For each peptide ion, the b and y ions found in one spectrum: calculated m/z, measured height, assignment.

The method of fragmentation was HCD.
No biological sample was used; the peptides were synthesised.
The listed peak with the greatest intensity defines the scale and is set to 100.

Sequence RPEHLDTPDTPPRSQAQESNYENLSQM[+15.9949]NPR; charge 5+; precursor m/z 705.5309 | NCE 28
748.341 <100> [y(6)]
661.309 <35> [y(5)]
1129.033 <32> [b(20) 2+]
374.690 <31> [b(6) 2+]
963.974 <27> [b(17) 2+]
531.254 <26> [b(9) 2+]
425.214 <26> [b(7) 2+]
533.250 <26> [y(4)]
272.172 <26> [y(2)]
975.468 <25> [y(8)]
686.000 <24> [b(18) 3+]
807.379 <23> [b(21) 3+]
849.421 <22> [b(7)]
899.945 <21> [b(16) 2+]
1028.496 <21> [b(18) 2+]
642.985 <20> [b(17) 3+]
581.778 <18> [b(10) 2+]
386.215 <16> [y(3)]
520.263 <15> [b(4)]
861.425 <15> [y(7)]
753.025 <14> [b(20) 3+]
1061.501 <13> [b(9)]
600.299 <10> [b(16) 3+]
715.010 <8> [b(19) 3+]
1162.549 <8> [b(10)]
864.427 <7> [b(15) 2+]
1072.012 <7> [b(19) 2+]
431.216 <6> [y(7) 2+]
630.304 <6> [b(11) 2+]
1104.510 <6> [y(9)]
383.204 <6> [b(3)]
175.119 <5> [y(1)]
254.161 <5> [b(2)]
317.177 <5> [b(5) 2+]
576.620 <4> [b(15) 3+]
260.635 <4> [b(4) 2+]
633.347 <4> [b(5)]
1275.086 <4> [b(22) 2+]
1267.574 <3> [y(10)]
331.158 <3> [y(5) 2+]
634.290 <3> [y(10) 2+]
488.237 <3> [y(8) 2+]
1210.565 <3> [b(21) 2+]

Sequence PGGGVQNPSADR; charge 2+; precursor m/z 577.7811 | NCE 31
545.268 <100> [y(5)]
1057.502 <59> [y(11)]
787.369 <58> [y(7)]
659.311 <43> [y(6)]
1000.481 <35> [y(10)]
368.193 <35> [b(5)]
175.119 <32> [y(1)]
155.081 <30> [b(2)]
496.251 <28> [b(6)]
269.124 <26> [b(4)]
610.294 <22> [b(7)]
212.103 <16> [b(3)]
943.459 <14> [y(9)]
980.443 <10> [b(11)]
886.438 <8> [y(8)]
529.255 <7> [y(11) 2+]
361.183 <6> [y(3)]

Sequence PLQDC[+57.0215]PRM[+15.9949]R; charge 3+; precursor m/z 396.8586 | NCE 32
546.258 <100> [y(8) 2+]
489.716 <66> [y(7) 2+]
368.173 <64> [y(5) 2+]
175.119 <35> [y(1)]
211.144 <25> [b(2)]
425.687 <15> [y(6) 2+]
339.203 <7> [b(3)]

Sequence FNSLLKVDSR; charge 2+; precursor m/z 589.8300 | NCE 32
262.151 <100> [y(2)]
917.541 <55> [y(8)]
604.341 <54> [y(5)]
717.425 <53> [y(6)]
262.119 <30> [b(2)]
349.151 <26> [b(3)]
476.246 <25> [y(4)]
459.274 <22> [y(8) 2+]
516.296 <22> [y(9) 2+]
830.509 <18> [y(7)]
377.178 <11> [y(3)]
175.119 <7> [y(1)]
1031.584 <7> [y(9)]
462.235 <6> [b(4)]
802.482 <4> [b(7)]
415.758 <4> [y(7) 2+]
359.216 <4> [y(6) 2+]
575.319 <4> [b(5)]
302.674 <3> [y(5) 2+]
703.414 <1> [b(6)]
1004.541 <1> [b(9)]

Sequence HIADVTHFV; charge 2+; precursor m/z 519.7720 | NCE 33
251.150 <100> [b(2)]
387.698 <87> [b(7) 2+]
637.330 <85> [b(6)]
788.394 <51> [y(7)]
402.214 <50> [y(3)]
265.155 <37> [y(2)]
536.283 <26> [b(5)]
437.214 <26> [b(4)]
503.261 <17> [y(4)]
461.233 <17> [b(8) 2+]
901.478 <16> [y(8)]
774.389 <14> [b(7)]
602.330 <11> [y(5)]
322.187 <7> [b(3)]
717.357 <6> [y(6)]
118.086 <3> [y(1)]
319.169 <1> [b(6) 2+]

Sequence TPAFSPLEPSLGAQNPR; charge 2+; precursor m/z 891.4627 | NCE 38
939.501 <100> [y(9)]
1278.680 <59> [y(12)]
270.145 <38> [b(3)]
199.108 <30> [b(2)]
1365.712 <23> [y(13)]
1068.543 <15> [y(10)]
272.172 <14> [y(2)]
642.332 <12> [y(6)]
1181.627 <9> [y(11)]
417.213 <7> [b(4)]
1512.781 <6> [y(14)]
842.448 <5> [y(8)]
504.245 <5> [b(5)]
755.416 <5> [y(7)]
1583.818 <4> [y(15)]
386.215 <4> [y(3)]
514.273 <3> [y(4)]
175.119 <3> [y(1)]
585.310 <2> [y(5)]
470.254 <2> [y(9) 2+]
843.425 <1> [b(8)]
639.844 <1> [y(12) 2+]

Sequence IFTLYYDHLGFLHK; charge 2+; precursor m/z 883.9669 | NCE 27
1129.579 <100> [y(9)]
1292.642 <84> [y(10)]
753.891 <80> [y(12) 2+]
362.207 <69> [b(3)]
284.172 <49> [y(2)]
966.516 <48> [y(8)]
827.425 <44> [y(13) 2+]
1483.762 <42> [b(12)]
261.160 <42> [b(2)]
601.346 <41> [y(5)]
851.489 <37> [y(7)]
1506.774 <35> [y(12)]
703.367 <33> [y(11) 2+]
810.914 <29> [b(13) 2+]
646.825 <28> [y(10) 2+]
714.430 <27> [y(6)]
1223.609 <26> [b(10)]
1370.678 <24> [b(11)]
1405.726 <23> [y(11)]
1166.588 <14> [b(9)]
1053.504 <13> [b(8)]
638.355 <8> [b(5)]
397.256 <8> [y(3)]
475.292 <8> [b(4)]
147.113 <7> [y(1)]

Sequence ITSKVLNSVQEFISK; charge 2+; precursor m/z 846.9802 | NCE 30
1164.626 <100> [y(10)]
1051.542 <64> [y(9)]
529.334 <63> [b(5)]
1263.694 <52> [y(11)]
739.914 <52> [y(13) 2+]
234.145 <51> [y(2)]
790.438 <35> [y(14) 2+]
937.499 <30> [y(8)]
696.398 <27> [y(12) 2+]
642.419 <24> [b(6)]
494.297 <24> [y(4)]
430.266 <22> [b(4)]
347.229 <21> [y(3)]
751.398 <20> [y(6)]
600.335 <16> [b(11) 2+]
623.340 <14> [y(5)]
147.113 <14> [y(1)]
1199.663 <13> [b(11)]
215.139 <12> [b(2)]
850.467 <12> [y(7)]
1346.731 <11> [b(12)]
1478.821 <10> [y(13)]
942.562 <9> [b(9)]
756.461 <9> [b(7)]
1459.816 <6> [b(13)]
843.493 <3> [b(8)]
673.869 <3> [b(12) 2+]
1391.789 <3> [y(12)]
535.814 <2> [b(10) 2+]
773.927 <2> [b(14) 2+]
730.411 <2> [b(13) 2+]
1070.620 <2> [b(10)]

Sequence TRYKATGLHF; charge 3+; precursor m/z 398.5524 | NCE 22
514.785 <100> [b(9) 2+]
166.086 <75> [y(1)]
574.298 <36> [y(5)]
310.679 <31> [b(5) 2+]
473.251 <26> [y(4)]
549.314 <26> [b(4)]
446.256 <18> [b(8) 2+]
645.336 <15> [y(6)]
303.145 <13> [y(2)]
275.161 <8> [b(4) 2+]
258.156 <7> [b(2)]
287.653 <7> [y(5) 2+]
421.219 <7> [b(3)]
361.203 <7> [b(6) 2+]
387.219 <6> [y(7) 2+]
620.352 <6> [b(5)]
323.171 <3> [y(6) 2+]
546.801 <3> [y(9) 2+]
416.229 <2> [y(3)]

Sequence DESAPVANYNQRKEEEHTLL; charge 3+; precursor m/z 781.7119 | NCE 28
970.995 <100> [y(16) 2+]
245.077 <30> [b(2)]
1050.029 <22> [y(18) 2+]
872.934 <18> [y(14) 2+]
332.109 <16> [b(3)]
1006.513 <13> [y(17) 2+]
922.469 <10> [y(15) 2+]
403.146 <5> [b(4)]
245.186 <4> [y(2)]
132.102 <3> [y(1)]

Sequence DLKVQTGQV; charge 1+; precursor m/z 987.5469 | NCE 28
456.282 <100> [b(4)]
584.340 <96> [b(5)]
532.273 <95> [y(5)]
870.468 <87> [b(8)]
685.388 <77> [b(6)]
759.436 <56> [y(7)]
357.213 <36> [b(3)]
631.341 <35> [y(6)]
742.409 <34> [b(7)]
872.520 <31> [y(8)]

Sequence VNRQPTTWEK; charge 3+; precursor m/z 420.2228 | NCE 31
580.296 <100> [y(9) 2+]
563.282 <48> [y(4)]
498.278 <38> [b(4)]
147.113 <32> [y(1)]
276.155 <29> [y(2)]
462.235 <23> [y(3)]
370.220 <23> [b(3)]
664.330 <18> [y(5)]
523.275 <17> [y(8) 2+]
761.383 <17> [y(6)]
399.217 <15> [b(7) 2+]
381.195 <12> [y(6) 2+]
249.643 <8> [b(4) 2+]
214.119 <5> [b(2)]
282.145 <3> [y(4) 2+]
348.693 <1> [b(6) 2+]
298.169 <1> [b(5) 2+]
185.614 <1> [b(3) 2+]